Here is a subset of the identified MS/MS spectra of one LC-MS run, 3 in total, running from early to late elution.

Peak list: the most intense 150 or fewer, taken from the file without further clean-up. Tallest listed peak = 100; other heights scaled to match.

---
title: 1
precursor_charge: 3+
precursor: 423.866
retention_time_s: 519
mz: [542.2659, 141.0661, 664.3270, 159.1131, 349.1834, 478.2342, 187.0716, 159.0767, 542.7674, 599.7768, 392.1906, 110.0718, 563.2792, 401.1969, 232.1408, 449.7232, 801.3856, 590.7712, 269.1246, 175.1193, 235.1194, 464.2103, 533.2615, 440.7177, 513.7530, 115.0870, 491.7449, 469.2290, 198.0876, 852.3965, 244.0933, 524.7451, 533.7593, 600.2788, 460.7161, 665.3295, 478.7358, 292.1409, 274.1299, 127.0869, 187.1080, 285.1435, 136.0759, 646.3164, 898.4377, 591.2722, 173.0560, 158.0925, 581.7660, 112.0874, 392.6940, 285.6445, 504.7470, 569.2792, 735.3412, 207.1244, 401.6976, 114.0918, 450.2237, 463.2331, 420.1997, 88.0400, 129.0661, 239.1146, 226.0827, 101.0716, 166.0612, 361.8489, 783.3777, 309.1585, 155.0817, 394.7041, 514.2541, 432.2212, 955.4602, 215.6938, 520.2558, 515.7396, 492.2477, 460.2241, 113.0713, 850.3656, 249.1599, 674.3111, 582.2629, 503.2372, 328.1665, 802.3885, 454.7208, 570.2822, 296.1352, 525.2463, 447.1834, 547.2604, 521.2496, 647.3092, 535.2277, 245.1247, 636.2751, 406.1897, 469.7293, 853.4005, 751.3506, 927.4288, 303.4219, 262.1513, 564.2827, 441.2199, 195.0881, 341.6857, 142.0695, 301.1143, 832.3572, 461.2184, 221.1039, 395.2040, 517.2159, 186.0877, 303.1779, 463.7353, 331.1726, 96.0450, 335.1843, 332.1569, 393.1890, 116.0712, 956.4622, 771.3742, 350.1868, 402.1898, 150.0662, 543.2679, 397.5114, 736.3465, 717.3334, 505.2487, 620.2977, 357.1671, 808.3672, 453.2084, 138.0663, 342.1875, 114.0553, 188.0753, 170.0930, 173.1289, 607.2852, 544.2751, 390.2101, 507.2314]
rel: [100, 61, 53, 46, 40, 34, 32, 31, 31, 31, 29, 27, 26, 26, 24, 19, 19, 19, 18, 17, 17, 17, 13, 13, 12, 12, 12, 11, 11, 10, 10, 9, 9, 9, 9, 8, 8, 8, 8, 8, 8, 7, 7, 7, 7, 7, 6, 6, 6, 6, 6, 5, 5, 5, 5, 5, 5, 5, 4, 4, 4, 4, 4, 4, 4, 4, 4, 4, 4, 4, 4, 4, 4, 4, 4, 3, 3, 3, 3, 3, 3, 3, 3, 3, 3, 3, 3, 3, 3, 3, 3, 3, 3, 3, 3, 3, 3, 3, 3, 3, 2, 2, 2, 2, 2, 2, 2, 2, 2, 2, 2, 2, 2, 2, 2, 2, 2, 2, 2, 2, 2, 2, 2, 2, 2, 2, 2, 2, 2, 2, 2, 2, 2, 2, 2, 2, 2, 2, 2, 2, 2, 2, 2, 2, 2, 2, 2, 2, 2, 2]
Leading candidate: ADGAGPHTVDSSR (very strong)
Modifications: none
Peak identities: immonium D (88.0400); internal-GA-CO (101.0716); immonium H (110.0718); immonium R-NH3 (112.0874); internal-GP-CO (127.0869); internal-GA (129.0661); internal-GP (155.0817); y1-NH3 (158.0925); a2 (159.0767); internal-DG (173.0560); y1 (175.1193); internal-GAG (186.0877); b2 (187.0716); b2 M+1 (188.0753); internal-PH-CO (207.1244); internal-HT-H2O (221.1039); b3-H2O (226.0827); internal-PH (235.1194); internal-HT (239.1146); b3 (244.0933); y2-NH3 (245.1247); y2 (262.1513); internal-GPH (292.1409); internal-DGAG (301.1143); y3-H2O (331.1726); y3-NH3 (332.1569); y3 (349.1834); y3 M+1 (350.1868); y7-H2O^2+ (392.1906); y7-H2O^2+ M+1 (392.6940); internal-GPHT (393.1890); y7^2+ (401.1969); y7^2+ M+1 (401.6976); y8-H2O^2+ (440.7177); y8-H2O^2+ M+1 (441.2199); y4-NH3 (447.1834); y8^2+ (449.7232); y8^2+ M+1 (450.2237); internal-HTVD (453.2084); y4 (464.2103); y9-H2O^2+ (469.2290); y9-H2O^2+ M+1 (469.7293); y9^2+ (478.2342); y9^2+ M+1 (478.7358); y10-H2O^2+ (504.7470); y10-H2O^2+ M+1 (505.2487); y10^2+ (513.7530); y10^2+ M+1 (514.2541); y11-H2O^2+ (533.2615); y11-H2O^2+ M+1 (533.7593); y11^2+ (542.2659); y11^2+ M+1 (542.7674); y11^2+ M+2 (543.2679); y5 (563.2792); y5 M+1 (564.2827); y12-H2O^2+ (590.7712); y12-H2O^2+ M+1 (591.2722); y12^2+ (599.7768); y12^2+ M+1 (600.2788); y6-H2O (646.3164); y6 (664.3270); y6 M+1 (665.3295); y7-H2O (783.3777); y7 (801.3856); y7 M+1 (802.3885); y8 (898.4377); y9 (955.4602); y9 M+1 (956.4622)

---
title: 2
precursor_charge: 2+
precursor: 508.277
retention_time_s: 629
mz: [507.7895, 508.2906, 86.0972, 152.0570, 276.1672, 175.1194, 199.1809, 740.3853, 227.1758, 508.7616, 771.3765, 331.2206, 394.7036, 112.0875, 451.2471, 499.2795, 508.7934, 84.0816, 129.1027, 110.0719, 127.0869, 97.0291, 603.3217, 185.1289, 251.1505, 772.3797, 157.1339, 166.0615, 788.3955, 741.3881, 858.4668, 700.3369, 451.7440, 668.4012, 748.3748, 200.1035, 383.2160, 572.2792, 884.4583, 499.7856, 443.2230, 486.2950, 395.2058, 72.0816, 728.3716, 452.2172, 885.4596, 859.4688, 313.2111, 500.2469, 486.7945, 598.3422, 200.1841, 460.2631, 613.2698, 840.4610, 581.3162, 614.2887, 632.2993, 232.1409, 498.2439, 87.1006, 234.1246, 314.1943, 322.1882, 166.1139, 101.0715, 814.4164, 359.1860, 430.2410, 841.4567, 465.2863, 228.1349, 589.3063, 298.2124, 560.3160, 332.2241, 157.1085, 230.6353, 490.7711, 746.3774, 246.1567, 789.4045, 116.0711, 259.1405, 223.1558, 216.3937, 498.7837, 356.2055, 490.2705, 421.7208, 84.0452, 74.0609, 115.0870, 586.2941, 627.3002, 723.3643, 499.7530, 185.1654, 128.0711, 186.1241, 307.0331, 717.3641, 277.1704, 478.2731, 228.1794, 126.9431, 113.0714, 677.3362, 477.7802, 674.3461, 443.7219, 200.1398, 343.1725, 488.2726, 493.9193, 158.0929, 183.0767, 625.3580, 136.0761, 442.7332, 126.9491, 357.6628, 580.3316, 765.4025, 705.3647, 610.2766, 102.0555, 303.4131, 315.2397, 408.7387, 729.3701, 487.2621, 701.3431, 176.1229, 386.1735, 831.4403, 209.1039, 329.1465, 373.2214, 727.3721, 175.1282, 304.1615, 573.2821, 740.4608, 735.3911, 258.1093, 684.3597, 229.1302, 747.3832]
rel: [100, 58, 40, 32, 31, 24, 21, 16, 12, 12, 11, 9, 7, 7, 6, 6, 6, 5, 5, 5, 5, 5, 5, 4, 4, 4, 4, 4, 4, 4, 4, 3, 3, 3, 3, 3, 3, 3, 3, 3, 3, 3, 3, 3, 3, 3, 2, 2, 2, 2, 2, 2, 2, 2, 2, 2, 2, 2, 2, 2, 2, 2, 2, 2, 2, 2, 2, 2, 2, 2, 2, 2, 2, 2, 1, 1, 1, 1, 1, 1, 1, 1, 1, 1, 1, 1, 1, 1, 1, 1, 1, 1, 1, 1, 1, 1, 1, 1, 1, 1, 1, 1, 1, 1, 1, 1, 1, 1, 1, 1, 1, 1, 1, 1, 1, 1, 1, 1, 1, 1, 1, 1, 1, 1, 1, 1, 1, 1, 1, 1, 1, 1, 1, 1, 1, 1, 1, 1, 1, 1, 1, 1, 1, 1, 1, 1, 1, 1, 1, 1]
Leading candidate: IHAFRDTR (strong)
Modifications: none
Peak identities: immonium T (74.0609); immonium L/I (86.0972); immonium L/I M+1 (87.1006); immonium H (110.0719); immonium R-NH3 (112.0875); y1-H2O (157.1085); y1-NH3 (158.0929); y1 (175.1194); y1 M+1 (176.1229); a2 (223.1558); b2 (251.1505); y2-NH3 (259.1405); y2 (276.1672); y2 M+1 (277.1704); b3 (322.1882); y7-H2O^2+ (442.7332); y7-NH3^2+ (443.2230); y7-NH3^2+ M+1 (443.7219); b4-H2O (451.2471); b5 (625.3580); y5-NH3 (677.3362); b6-NH3 (723.3643); b6 (740.3853); b6 M+1 (741.3881); y6-NH3 (748.3748); y6 (765.4025); y7-H2O (884.4583); y7-H2O M+1 (885.4596)
Further peaks fit a co-eluting peptide: LLAQEERR, 2+, precursor 507.79. Ions: b2 (227.1758); b3 (298.2124); y2 (331.2206); y3 (460.2631); y4 (589.3063); b6 (684.3597); y5 (717.3641); b7 (840.4610)

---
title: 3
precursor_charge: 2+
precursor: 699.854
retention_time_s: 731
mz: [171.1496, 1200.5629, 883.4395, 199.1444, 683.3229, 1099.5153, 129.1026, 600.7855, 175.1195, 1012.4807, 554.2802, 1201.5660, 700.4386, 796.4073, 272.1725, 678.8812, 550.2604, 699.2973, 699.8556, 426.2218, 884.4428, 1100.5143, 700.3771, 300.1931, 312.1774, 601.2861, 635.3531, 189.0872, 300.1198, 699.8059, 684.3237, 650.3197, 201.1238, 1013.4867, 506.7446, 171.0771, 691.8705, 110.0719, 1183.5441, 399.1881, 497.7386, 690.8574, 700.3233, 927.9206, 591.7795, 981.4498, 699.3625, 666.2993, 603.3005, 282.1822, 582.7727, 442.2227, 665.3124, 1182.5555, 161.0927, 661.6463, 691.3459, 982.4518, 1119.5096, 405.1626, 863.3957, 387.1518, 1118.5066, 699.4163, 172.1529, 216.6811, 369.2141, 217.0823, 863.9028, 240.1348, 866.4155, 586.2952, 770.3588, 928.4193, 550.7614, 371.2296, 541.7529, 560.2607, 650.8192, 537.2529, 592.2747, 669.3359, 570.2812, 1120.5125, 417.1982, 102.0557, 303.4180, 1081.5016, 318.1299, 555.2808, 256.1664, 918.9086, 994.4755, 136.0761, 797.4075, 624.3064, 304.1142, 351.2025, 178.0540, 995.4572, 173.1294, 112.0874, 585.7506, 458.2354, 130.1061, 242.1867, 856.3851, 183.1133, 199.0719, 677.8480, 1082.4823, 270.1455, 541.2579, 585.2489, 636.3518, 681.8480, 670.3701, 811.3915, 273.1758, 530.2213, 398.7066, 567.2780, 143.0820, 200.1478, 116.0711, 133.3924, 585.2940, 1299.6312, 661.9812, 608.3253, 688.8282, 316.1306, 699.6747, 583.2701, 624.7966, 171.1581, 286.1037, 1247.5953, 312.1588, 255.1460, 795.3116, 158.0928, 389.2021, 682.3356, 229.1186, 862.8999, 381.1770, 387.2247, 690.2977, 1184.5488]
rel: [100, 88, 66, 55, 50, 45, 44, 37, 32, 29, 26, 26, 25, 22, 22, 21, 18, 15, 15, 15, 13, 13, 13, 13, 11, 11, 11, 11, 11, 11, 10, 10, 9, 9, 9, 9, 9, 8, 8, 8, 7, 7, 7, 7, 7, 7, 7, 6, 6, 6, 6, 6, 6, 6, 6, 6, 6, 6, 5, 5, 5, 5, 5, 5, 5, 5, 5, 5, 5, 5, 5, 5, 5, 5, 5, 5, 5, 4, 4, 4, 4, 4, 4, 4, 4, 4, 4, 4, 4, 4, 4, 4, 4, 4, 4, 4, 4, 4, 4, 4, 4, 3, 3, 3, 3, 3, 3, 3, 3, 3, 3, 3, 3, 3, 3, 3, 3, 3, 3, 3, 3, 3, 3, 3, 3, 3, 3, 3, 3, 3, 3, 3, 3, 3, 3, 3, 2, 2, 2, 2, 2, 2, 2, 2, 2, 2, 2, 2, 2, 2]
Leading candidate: VVTSESIEQNHR (very strong)
Modifications: none
Peak identities: immonium E (102.0557); immonium H (110.0719); immonium R-NH3 (112.0874); y1-NH3 (158.0928); internal-TS-CO (161.0927); internal-TS-H2O (171.0771); a2 (171.1496); a2 M+1 (172.1529); internal-VT-CO (173.1294); y1 (175.1195); internal-VT-H2O (183.1133); internal-TS (189.0872); internal-SE-H2O (199.0719); b2 (199.1444); b2 M+1 (200.1478); internal-VT (201.1238); internal-SE (217.0823); b3-H2O (282.1822); internal-SES-H2O (286.1037); internal-TSE-H2O (300.1198); b3 (300.1931); internal-SES (304.1142); y2 (312.1774); internal-TSE (318.1299); b4-H2O (369.2141); b4 (387.2247); y6^2+ (398.7066); internal-TSES (405.1626); internal-VTSE (417.1982); y3 (426.2218); y7^2+ (442.2227); y8-H2O^2+ (497.7386); y8^2+ (506.7446); y4-NH3 (537.2529); y9-H2O^2+ (541.2579); y9-NH3^2+ (541.7529); y9^2+ (550.2604); y9^2+ M+1 (550.7614); y4 (554.2802); y4 M+1 (555.2808); b6-H2O (585.2940); y10-H2O^2+ (591.7795); y10^2+ (600.7855); y10^2+ M+1 (601.2861); b6 (603.3005); y11^2+ (650.3197); y11^2+ M+1 (650.8192); y5-H2O (665.3124); y5-NH3 (666.2993); y5 (683.3229); y5 M+1 (684.3237); p-NH3^2+ (691.3459); p^2+ (699.8556); y6 (796.4073); y6 M+1 (797.4075); y7-NH3 (866.4155); y7 (883.4395); y7 M+1 (884.4428); y8-H2O (994.4755); y8-NH3 (995.4572); y8 (1012.4807); y8 M+1 (1013.4867); y9-H2O (1081.5016); y9-NH3 (1082.4823); y9 (1099.5153); y9 M+1 (1100.5143); y10-H2O (1182.5555); y10-NH3 (1183.5441); y10-NH3 M+1 (1184.5488); y10 (1200.5629); y10 M+1 (1201.5660); y11 (1299.6312)

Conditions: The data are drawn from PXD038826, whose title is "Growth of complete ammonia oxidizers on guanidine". The sample under study is from Candidatus Nitrospira inopinata. Proteomics of the comammox bacterium Nitrospira inopinata grown on guanidine or ammonium as sole substrate. The design compares protein expression between the two substrate treatments, with replicate cultures. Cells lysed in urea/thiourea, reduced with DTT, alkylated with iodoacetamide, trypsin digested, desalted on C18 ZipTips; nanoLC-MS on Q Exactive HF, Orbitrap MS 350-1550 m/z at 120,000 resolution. Peptides were produced with trypsin as the protease. Acquisition: HCD on Q Exactive HF.